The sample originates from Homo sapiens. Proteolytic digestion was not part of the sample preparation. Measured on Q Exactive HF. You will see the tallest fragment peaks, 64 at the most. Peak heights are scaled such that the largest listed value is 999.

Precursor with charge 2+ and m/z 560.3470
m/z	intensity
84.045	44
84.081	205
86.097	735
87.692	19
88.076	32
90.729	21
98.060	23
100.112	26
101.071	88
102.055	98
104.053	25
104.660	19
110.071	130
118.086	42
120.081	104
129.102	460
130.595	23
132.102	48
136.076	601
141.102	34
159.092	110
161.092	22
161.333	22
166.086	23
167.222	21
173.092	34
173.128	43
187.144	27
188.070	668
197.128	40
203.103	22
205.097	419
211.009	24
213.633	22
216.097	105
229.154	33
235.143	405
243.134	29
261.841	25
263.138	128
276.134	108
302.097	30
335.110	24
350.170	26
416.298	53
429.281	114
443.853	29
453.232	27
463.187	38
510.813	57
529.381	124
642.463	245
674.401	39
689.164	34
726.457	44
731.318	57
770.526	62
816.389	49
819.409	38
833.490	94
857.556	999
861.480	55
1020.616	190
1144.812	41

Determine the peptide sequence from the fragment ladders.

The precursor ion at m/z 560.3470 carries charge 2+, so its neutral mass is 1118.679 Da.

y ladder (C-terminus first), start = water + proton (19.018):
y1 132.102: +113.084 = L/I
y3 416.298: +284.196 = a gap (could be K + R, in either order)
y4 529.381: +113.083 = L/I
y5 642.463: +113.082 = L/I
y6 770.526: +128.063 = Q
y7 857.556: +87.030 = S
y8 1020.616: +163.060 = Y
What remains between the final y ion and the whole peptide (MH+)? 99.07 = V

b-ion series, N-terminus onward, starting at 1.007 (a proton):
b2 263.138: +262.131 = a gap (could be V + Y, in either order)
b3 350.170: +87.032 = S

Putting the steps together: VYSQLL[284.196 Da]L. This is not a full sequence. Each L may be isoleucine.

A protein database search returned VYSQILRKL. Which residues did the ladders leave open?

Gap 284.196 -> RK (284.196)
Peptide mass: 1118.681 Da (calculated).

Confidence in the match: 99%
Peaks accounted for: 84.045 [imm(Q-NH3)] | 84.081 [imm(K-NH3)] | 86.097 [imm(L/I)] | 101.071 [imm(Q)] | 132.102 [y1] | 136.076 [imm(Y)] | 216.097 [int(SQ)] | 235.143 [a2] | 263.138 [b2] | 350.170 [b3] | 416.298 [y3] | 429.281 [y7^2+] | 510.813 [y8^2+] | 529.381 [y4] | 642.463 [y5] | 770.526 [y6] | 857.556 [y7] | 1020.616 [y8]